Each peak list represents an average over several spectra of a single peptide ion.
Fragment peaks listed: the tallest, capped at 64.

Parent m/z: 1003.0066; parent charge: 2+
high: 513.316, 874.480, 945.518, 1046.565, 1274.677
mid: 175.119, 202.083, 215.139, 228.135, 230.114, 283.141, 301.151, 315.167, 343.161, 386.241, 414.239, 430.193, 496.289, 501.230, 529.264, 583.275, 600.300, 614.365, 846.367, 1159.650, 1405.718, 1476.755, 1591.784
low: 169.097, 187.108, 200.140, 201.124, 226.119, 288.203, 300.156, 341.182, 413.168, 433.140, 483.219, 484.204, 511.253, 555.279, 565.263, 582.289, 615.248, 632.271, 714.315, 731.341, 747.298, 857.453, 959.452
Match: VSNLDAMDITAPYTPGALR (confidence 0.99)
PTMs: none
Chemical formula: C87H141N23O29S
Monoisotopic mass: 2003.9986 Da
Matched intensity: 92%
Bonds covered: 14 of 18
Peak assignments:
y1 175.119
y2 288.203
y5 513.316
y6 614.365
y8 874.480
y9 945.518
y10 1046.565
y11 1159.650
y12 1274.677
y13 1405.718
y14 1476.755
y15 1591.784
b2 187.108
b3 301.151
b4 414.239
b5 529.264
b6 600.300
b7 731.341
b8 846.367
b9 959.452
y5-NH3 496.289
y8-NH3 857.453
b2-H2O 169.097
b3-H2O 283.141
b5-H2O 511.253
b6-H2O 582.289
b6-NH3 583.275
b7-NH3 714.315
a4 386.241
internal NL-CO 200.140
internal SN 202.083
internal IT 215.139
internal PGA 226.119
internal NL 228.135
internal LDA 300.156
internal SNL 315.167
internal NLD 343.161
internal SNLD 430.193
internal DAMD 433.140

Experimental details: Sample from Escherichia coli. These are HCD spectra.